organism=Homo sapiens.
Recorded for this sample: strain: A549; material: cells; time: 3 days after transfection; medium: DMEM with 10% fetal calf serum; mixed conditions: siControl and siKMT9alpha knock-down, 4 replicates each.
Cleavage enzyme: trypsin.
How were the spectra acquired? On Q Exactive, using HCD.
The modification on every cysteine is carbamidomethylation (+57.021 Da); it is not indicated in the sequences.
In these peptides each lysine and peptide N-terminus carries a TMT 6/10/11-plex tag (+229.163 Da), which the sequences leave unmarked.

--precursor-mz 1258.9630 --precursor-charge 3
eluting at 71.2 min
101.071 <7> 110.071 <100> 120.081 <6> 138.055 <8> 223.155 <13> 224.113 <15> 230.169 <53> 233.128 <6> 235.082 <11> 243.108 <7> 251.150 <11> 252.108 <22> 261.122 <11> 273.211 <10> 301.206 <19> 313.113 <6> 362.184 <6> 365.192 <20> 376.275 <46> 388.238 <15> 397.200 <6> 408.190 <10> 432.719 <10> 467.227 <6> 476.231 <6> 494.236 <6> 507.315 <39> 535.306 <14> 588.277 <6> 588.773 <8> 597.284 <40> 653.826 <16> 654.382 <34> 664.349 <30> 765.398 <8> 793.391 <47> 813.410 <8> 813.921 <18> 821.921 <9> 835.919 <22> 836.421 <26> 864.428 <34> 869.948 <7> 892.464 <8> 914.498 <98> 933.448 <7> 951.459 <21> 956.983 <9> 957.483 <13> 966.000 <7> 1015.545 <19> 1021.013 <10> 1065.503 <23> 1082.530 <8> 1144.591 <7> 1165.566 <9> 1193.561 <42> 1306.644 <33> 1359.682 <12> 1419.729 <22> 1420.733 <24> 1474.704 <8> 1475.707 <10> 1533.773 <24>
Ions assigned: 110.071 [H immonium], 914.498 [y5], 230.169 [intact tag], 793.391 [b5], 376.275 [y1], 1193.561 [b9], 507.315 [y2], 654.382 [y3], 864.428 [b6], 1306.644 [b10], 664.349 [b4], 836.421 [b13++ 13C], 1533.773 [b12], 1420.733 [b11 13C], 1065.503 [b8], 1419.729 [b11], 252.108 [NH internal], 835.919 [b13++], 951.459 [b7], 365.192 [INH internal], 301.206 [b1], 1015.545 [y6], 388.238 [b2], 224.113 [NH-CO internal], 535.306 [b3], 223.155 [HI-CO internal], 957.483 [b15++ 13C], 1359.682 [y9], 261.122 [PY internal], 251.150 [HI internal], 408.190 [PYF internal], 273.211 [a1], 1021.013 [b16++], 1475.707 [y10 13C], 1165.566 [a9], 956.983 [b15++], 1474.704 [y10], 892.464 [b14++], 765.398 [a5], 1144.591 [y7], 243.108 [NQ internal], 933.448 [b7-H2O], 101.071 [Q immonium], 120.081 [F immonium], 494.236 [NHIE internal], 233.128 [PY-CO internal]
Possible sequences:
1) ASFEEASNQLINHIEQFLDTNETPYFMK [high, 99%]
Calculated mass: 3773.8653 Da
Precursor error: +0.5 ppm
Explained intensity: 85%
Bonds covered: 24 of 27
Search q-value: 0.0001
Organism: Homo sapiens
Stretches of unproven order: F17-L18, T20-N21, P24-Y25